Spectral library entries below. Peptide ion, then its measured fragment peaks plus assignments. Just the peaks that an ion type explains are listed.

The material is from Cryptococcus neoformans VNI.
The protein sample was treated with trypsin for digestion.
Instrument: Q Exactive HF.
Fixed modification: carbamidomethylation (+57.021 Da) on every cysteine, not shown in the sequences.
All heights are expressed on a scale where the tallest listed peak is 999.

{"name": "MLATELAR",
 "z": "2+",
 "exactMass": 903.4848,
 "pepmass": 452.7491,
 "mz": [86.097, 104.053, 173.092, 175.119, 217.137, 245.131, 246.156, 316.168, 359.239, 488.282, 589.329, 642.357, 660.366, 773.450],
 "intensity": [518, 294, 26, 57, 999, 356, 19, 75, 58, 76, 173, 37, 597, 81],
 "ion": ["imm L/I", "imm M", "int AT", "y1", "a2", "b2", "y2", "b3", "y3", "y4", "y5", "y6-H2O", "y6", "y7"]}
Assignment confidence: 0.99